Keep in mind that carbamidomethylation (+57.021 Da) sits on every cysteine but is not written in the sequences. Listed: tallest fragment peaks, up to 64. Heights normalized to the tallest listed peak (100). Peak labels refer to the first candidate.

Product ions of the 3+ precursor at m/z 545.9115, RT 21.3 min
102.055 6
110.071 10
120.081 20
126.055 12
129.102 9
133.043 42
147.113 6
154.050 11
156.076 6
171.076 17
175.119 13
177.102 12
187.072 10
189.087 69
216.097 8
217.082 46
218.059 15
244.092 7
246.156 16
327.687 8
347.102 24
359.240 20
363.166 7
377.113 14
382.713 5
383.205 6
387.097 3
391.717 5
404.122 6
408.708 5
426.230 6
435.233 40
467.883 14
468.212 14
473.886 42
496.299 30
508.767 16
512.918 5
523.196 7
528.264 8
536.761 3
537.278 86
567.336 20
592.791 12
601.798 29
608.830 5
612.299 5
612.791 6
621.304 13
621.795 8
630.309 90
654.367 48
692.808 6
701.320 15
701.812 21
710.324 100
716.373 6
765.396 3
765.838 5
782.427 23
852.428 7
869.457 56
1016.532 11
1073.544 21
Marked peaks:
175.119: y1
246.156: y2
359.240: y3
496.299: y4
567.336: y5
654.367: y6
327.687: y6^2
782.427: y7
391.717: y7^2
869.457: y8
435.233: y8^2
1016.532: y9
508.767: y9^2
1073.544: y10
537.278: y10^2
601.798: y11^2
630.309: y12^2
710.324: y13^2
473.886: y13^3
217.082: b2
377.113: b3
765.396: y7-17
382.713: y7-18^2
383.205: y7-17^2
852.428: y8-17
426.230: y8-18^2
592.791: y11-18^2
621.304: y12-18^2
621.795: y12-17^2
701.320: y13-18^2
701.812: y13-17^2
765.838: y14-18^2
189.087: a2
187.072: int(GE)
216.097: int(SQ)
218.059: int(CG)
244.092: int(GEG)
347.102: int(ECG)
363.166: int(FSQ)
404.122: int(CGEG)
102.055: Imm-E
110.071: Imm-H
120.081: Imm-F
133.043: Imm-C(cam)
Shortlist: {"SECGEGFSQSAHLAR": "99%"}
Molecular formula: C66H102N22O25S
Theoretical neutral mass: 1634.7107 Da
Precursor error: +1.2 ppm
Backbone bonds with an ion: 13 of 14
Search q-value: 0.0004
Termini: one end was not made by the enzyme
Order not shown by the fragments: S1-E2

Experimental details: The sample: run type: standard; material: synthetic tryptic peptide pool. Data were collected with HCD fragmentation on Orbitrap Fusion ETD. Material: synthetic peptides.